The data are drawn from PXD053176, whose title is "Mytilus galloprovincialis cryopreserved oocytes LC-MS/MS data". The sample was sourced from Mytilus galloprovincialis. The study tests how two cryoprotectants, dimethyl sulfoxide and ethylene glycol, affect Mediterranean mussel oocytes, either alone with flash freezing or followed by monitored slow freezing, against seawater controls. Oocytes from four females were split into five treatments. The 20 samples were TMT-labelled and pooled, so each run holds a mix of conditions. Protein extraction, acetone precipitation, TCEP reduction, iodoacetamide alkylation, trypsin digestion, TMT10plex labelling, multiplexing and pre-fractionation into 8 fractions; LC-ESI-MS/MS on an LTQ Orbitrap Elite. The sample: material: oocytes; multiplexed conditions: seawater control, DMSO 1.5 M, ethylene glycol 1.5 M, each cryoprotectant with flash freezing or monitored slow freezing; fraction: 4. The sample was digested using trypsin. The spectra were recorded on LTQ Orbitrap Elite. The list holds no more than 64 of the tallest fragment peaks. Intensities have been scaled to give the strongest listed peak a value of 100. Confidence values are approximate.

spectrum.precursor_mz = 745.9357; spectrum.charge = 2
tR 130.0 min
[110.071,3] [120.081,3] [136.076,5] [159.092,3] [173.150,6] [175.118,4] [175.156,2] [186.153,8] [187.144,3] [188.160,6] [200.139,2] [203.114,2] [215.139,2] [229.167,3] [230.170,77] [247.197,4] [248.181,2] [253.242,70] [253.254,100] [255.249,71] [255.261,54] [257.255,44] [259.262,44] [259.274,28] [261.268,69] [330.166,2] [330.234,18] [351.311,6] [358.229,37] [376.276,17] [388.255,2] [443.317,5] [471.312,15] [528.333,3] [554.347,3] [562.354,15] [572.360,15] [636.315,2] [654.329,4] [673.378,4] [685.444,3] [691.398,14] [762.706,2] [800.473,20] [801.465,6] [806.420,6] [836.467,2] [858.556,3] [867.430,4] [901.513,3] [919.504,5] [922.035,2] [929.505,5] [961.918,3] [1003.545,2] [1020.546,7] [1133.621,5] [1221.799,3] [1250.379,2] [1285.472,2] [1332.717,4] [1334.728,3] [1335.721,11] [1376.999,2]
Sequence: [+229.1629]-QLTLDEWK[+229.1629] (high, 99%)
Modified residues: a TMT 6/10/11-plex tag on the N-terminus and a TMT 6/10/11-plex tag on K8 | Chemical formula: C63[13C]8H113N13[15N]2O19 | Backbone bonds with an ion: 7 of 7 | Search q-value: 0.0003 | Organism: Mytilus galloprovincialis | Neutral mass: 1489.857 Da
Assigned peaks: whole tag at 230.17; b1+ at 358.23; b5+ at 800.47; a1+ at 330.23; y1+ at 376.28; b2+ at 471.31; b3+ at 572.36; y2+ at 562.35; y3+ at 691.40; y6+ at 1020.55; y4+ at 806.42; b6+ at 929.51; y5+ at 919.50; a2+ at 443.32; y3-H2O+ at 673.38; imm(W) at 159.09; b4+ at 685.44; b3-H2O+ at 554.35; a6+ at 901.51; internal TLD at 330.17